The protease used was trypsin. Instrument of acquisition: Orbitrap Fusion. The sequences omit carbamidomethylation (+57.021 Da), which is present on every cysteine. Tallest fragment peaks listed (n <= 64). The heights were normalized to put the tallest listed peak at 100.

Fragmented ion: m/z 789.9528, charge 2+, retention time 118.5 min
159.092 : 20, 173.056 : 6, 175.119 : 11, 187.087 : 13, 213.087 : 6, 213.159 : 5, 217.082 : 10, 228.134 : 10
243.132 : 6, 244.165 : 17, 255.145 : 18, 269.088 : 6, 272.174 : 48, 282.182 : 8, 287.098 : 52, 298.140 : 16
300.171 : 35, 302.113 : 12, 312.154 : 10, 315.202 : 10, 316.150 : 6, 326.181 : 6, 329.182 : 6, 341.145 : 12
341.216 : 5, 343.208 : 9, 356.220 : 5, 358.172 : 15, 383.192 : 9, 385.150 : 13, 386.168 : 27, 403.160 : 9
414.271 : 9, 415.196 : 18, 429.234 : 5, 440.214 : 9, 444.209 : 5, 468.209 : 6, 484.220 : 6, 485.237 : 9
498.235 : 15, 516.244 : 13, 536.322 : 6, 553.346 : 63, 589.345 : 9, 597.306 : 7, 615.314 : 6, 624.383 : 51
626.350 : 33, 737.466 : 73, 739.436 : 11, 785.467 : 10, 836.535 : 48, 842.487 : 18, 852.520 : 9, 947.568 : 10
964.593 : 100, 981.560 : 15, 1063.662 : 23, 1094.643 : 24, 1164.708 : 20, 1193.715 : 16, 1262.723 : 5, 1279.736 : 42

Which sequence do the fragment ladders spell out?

In neutral form, the 2+ precursor at m/z 789.9528 has a mass of 1577.891 Da.

y ladder (C-terminus first), start = water + proton (19.018):
y1 175.119: +156.101 = R
y2 272.174: +97.055 = P
y3 343.208: +71.034 = A
y5 553.346: +210.138 = a mass that would fit L/I + P
y6 624.383: +71.037 = A
y7 737.466: +113.083 = L/I
y8 836.535: +99.069 = V
y9 964.593: +128.058 = Q
y10 1063.662: +99.069 = V
y11 1164.708: +101.046 = T
y12 1279.736: +115.028 = D
The last y ion falls 299.16 short of MH+, which corresponds to a mass that would fit L/I + W

The b ions, taken from the N-terminus, build up from a proton (1.007):
b2 300.171: +299.164 = a mass that would fit L/I + W
b3 415.196: +115.025 = D
b4 516.244: +101.048 = T
b5 615.314: +99.070 = V

Putting the steps together: <299.164>DTVQVLA<210.138>APR. This is not a full sequence. Each L may be isoleucine.

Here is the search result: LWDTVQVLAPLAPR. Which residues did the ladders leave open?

299.164: LW, 299.163 by calculation
210.138: PL, 210.137 by calculation
Its calculated mass is 1577.893 Da, and the precursor gives 1577.891.

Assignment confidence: 99%
Matched peaks:
- 964.593: y9
- 737.466: y7
- 553.346: y5
- 624.383: y6
- 272.174: y2
- 836.535: y8
- 1279.736: y12
- 300.171: b2
- 1063.662: y10
- 159.092: imm(W)
- 1164.708: y11
- 415.196: b3
- 255.145: y2-NH3
- 298.140: int. DTV-H2O
- 498.235: b4-H2O
- 516.244: b4
- 385.150: int. WDT-H2O
- 302.113: int. WD
- 175.119: y1
- 947.568: y9-NH3
- 217.082: int. DT
- 228.134: int. VQ
- 343.208: y3
- 403.160: int. WDT
- 282.182: int. LAP
- 597.306: b5-H2O
- 316.150: int. DTV
- 615.314: b5
- 536.322: y5-NH3
- 329.182: int. TVQ
- 326.181: y3-NH3
- 213.159: int. VL
- 341.216: int. QVL
- 444.209: int. DTVQ
Probably mixed in: DGNVVIELLPDVAPK (2+, m/z 789.94): b2 173.056, y2 244.165, b3 287.098, y3 315.202, b4 386.168, y4 414.271, b5 485.237, y6 626.350, y7 739.436, y8 852.520, y9 981.560, y10 1094.643, y11 1193.715